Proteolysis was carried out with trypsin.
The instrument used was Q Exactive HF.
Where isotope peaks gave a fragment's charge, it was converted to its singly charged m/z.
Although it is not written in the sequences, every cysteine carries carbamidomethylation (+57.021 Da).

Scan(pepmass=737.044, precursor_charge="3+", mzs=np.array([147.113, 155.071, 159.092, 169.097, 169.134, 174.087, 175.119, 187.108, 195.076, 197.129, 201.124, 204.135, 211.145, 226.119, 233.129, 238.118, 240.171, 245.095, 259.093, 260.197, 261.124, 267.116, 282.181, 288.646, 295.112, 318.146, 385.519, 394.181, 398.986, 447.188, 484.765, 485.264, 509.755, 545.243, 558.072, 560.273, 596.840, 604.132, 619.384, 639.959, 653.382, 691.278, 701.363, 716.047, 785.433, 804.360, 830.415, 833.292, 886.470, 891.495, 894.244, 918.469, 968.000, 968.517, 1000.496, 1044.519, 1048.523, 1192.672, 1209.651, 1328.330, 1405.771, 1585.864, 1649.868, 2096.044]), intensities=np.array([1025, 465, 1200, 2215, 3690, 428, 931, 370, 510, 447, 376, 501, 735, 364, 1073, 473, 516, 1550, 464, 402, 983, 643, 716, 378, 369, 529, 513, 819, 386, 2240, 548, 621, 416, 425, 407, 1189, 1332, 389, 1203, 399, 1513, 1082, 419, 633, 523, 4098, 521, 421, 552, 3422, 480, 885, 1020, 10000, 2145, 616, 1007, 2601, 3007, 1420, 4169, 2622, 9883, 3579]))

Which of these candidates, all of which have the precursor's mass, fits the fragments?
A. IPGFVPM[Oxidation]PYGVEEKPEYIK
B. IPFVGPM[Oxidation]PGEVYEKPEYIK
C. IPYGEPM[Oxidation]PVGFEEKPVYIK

Option: C; peptide: IPYGEPM[Oxidation]PVGFEEKPVYIK.

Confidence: near certain
Fragment ions:
1649.868 → y14
1405.771 → y12
804.360 → b7
2096.044 → y18
1209.651 → y10
1585.864 → y14-CH4SO
447.188 → int. PYGE
619.384 → y5
560.273 → b5
691.278 → int. PYGEPM[Oxidation]
147.113 → y1
1048.523 → y18^2
918.469 → y16^2
211.145 → b2
886.470 → y16-CH4SO^2
318.146 → int. PYG
260.197 → y2